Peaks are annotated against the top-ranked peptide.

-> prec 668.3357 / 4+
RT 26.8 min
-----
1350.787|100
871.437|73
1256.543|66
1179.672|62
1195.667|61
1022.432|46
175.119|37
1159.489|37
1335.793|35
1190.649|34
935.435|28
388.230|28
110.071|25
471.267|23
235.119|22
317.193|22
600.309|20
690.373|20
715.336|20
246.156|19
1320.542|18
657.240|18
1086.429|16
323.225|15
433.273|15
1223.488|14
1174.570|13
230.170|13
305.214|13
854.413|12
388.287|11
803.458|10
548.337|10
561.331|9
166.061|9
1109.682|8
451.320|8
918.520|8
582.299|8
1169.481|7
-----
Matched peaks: y1 +R (175.119), y2 +A (246.156), y3 +A (317.193), y4 +A (388.230), y8 (935.435), y9 +C(triox) (1086.429), y10 +H (1223.488), y11 +P (1320.542), b1 +(tmtpro)-Q (433.273), b2 +Q (561.331), b3 +E (690.373), b4 +L (803.458), b6 +K(tmtpro)D (1350.787), y5-CH4SO (471.267), y6-CH4SO (600.309), y7-CH4SO (715.336), y8-CH4SO (871.437), y9-CH4SO (1022.432), y10-CH4SO (1159.489), y11-CH4SO (1256.543), internal PHC(triox)RD (657.240), imm(H) (110.071), cleaved tag (305.214)
Best hit: (tmtpro)-QQELK(tmtpro)DPHC(triox)RDEM(ox)AAAR
Assignment confidence: 85%
Mods: a TMTpro tag on the N-terminus, a TMTpro tag on K5, trioxidation on C9 and oxidation on M13
Chemical formula: C96[13C]14H182N30[15N]4O38S2
Calculated monoisotopic mass: 2669.3147 Da
Bond coverage: 12 of 16
Neutral mass: 2669.314 Da
Order taken from the database: K5-D6, R10-M13

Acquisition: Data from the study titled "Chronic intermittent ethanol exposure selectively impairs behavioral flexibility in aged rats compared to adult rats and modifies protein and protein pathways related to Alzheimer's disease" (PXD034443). The sample was sourced from Rattus norvegicus. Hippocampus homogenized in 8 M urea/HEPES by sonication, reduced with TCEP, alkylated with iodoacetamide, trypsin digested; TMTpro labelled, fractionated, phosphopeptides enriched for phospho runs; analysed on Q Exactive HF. Conditions of this sample: material: hippocampus; time: young adult (8 weeks old at start); tmt mix: ethanol gavage and water gavage rats; fraction: 16. Protein digestion was performed with trypsin. The instrument was Q Exactive HF.